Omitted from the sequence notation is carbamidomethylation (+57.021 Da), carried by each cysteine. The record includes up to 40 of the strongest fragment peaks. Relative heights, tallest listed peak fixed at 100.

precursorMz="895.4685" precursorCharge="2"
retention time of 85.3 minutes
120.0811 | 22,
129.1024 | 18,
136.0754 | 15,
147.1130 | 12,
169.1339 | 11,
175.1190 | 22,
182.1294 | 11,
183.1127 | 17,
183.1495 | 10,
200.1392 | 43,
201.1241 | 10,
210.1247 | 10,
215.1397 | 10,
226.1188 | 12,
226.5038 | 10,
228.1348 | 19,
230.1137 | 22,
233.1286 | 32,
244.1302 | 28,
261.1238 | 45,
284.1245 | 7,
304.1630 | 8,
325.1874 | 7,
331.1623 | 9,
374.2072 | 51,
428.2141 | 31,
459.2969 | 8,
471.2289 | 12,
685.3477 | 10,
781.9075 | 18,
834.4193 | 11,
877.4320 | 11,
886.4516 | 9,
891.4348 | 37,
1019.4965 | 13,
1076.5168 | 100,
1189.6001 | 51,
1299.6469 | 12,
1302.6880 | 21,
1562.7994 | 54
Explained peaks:
Imm-Y	136.08
y1	175.12
a2	200.14
b2-18	210.12
b2	228.13
int(PY-28)	233.13
int(PY)	261.12
b3	325.19
int(PYL)	374.21
b4-17	471.23
y15^2	781.91
y8	834.42
y9	891.43
y10	1019.50
y11	1076.52
y12	1189.60
y13	1302.69
y15	1562.80
Possible sequences:
1. QVPYLIGQGGSAMEALR	99%
PTMs: none
Error: +1.8 ppm
Explained intensity: 65%
Bonds covered: 9 of 16
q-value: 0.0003
Measured neutral mass: 1788.922 Da
Residues whose order the peaks leave open: Q1-V2, G10-L16

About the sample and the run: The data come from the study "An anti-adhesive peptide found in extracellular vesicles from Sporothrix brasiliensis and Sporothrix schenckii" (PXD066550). The sample under study is from Sporothrix sp. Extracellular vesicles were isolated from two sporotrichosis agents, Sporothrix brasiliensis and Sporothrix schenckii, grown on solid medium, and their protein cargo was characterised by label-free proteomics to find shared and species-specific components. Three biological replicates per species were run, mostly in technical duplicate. Digested with trypsin. Acquisition: HCD on Orbitrap Exploris 480.